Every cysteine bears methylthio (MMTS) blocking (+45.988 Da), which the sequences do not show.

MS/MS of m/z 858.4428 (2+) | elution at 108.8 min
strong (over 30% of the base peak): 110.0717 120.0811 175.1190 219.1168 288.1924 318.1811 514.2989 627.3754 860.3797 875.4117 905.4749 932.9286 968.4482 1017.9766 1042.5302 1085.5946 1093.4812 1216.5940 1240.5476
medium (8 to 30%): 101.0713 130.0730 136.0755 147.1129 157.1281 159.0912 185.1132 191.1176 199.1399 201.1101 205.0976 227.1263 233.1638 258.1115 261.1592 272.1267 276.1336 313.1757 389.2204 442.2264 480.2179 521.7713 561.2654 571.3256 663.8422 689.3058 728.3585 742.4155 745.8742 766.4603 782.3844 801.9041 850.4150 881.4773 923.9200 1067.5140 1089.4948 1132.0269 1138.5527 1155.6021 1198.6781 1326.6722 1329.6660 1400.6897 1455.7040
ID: LFEGNIHYDIPEIR, high
Modified residues: none
Chemical formula: C79H118N20O23
Theoretical neutral mass: 1714.8679 Da
Cleavages seen: 10 of 13
Measured neutral mass: 1714.871 Da
Stretches of unproven order: G4-N5, P11-I13
Peak annotations: {"y1 +R": 175.1190, "y4 +PEI": 514.2989, "y5 +I": 627.3754, "y6 +D": 742.4155, "y7 +Y": 905.4749, "y8 +H": 1042.5302, "y8^2+": 521.7713, "y9 +I": 1155.6021, "y11 +GN": 1326.6722, "y11^2+": 663.8422, "y12 +E": 1455.7040, "y12^2+": 728.3585, "y13^2+ +F": 801.9041, "b2 +LF": 261.1592, "b5 +EGN": 561.2654, "b9": 1089.4948, "a2": 233.1638, "immonium H": 110.0717, "immonium F": 120.0811, "immonium Y": 136.0755}

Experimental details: Species: Gallus gallus. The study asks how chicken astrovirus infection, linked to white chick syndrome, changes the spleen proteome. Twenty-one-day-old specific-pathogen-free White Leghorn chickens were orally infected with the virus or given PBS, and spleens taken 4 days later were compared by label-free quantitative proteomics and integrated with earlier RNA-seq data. Spleen homogenized in SDS buffer, FASP digestion with trypsin/LysC after TCEP reduction and MMTS alkylation; nanoAcquity UPLC RP-18 160 min gradient, Q Exactive, data-dependent top-12 MS/MS, label-free quantification. The proteins had been digested by trypsin. The experiment used Q Exactive as its mass spectrometer.